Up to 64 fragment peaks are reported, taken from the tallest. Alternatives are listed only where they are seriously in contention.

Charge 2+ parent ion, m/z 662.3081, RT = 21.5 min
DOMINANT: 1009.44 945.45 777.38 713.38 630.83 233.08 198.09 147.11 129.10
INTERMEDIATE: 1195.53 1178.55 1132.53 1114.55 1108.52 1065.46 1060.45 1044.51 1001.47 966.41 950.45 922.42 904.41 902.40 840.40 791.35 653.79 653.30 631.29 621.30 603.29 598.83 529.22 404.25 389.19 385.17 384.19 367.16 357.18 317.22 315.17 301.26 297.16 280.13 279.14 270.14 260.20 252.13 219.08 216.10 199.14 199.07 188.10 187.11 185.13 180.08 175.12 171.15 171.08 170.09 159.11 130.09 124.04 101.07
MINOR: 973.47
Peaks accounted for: y1 = 147.11 | y2 = 260.20 | y3 = 317.22 | y4 = 404.25 | y8 = 922.42 | y9 = 1009.44 | y10 = 1108.52 | y11 = 1195.53 | b2 = 216.10 | b3 = 315.17 | y1-H2O = 129.10 | y1-NH3 = 130.09 | y8-H2O = 904.41 | b2-H2O = 198.09 | b2-NH3 = 199.07 | b3-H2O = 297.16 | b4-H2O = 384.19 | b4-NH3 = 385.17 | a1 = 101.07 | a2 = 188.10 | parent-H2O^2 = 653.30 | parent-NH3^2 = 653.79
Leading candidate: QSVSEPM[Dioxidation]ESGLK 0.85
PTMs: dioxidation on M7 | Share of listed intensity explained: 38% | Backbone bonds with an ion: 8 of 11 | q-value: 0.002 | Protein match: ATP synthase subunit alpha (PANT1444_LOCUS12578, A0A7S0HS29) | Location: 192-203

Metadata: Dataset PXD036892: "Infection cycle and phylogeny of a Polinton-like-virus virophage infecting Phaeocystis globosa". The study isolates and characterises a virophage (PgVV-14T) that co-infects the alga Phaeocystis globosa together with the giant virus PgV-14T. Proteomics was done on purified viral particles, a virophage-only lysate, and infected versus control cells at early, middle and late infection (4, 6 and 8 h). The sample: method: Q Exactive HF. Protease used: trypsin. Frag. method: HCD.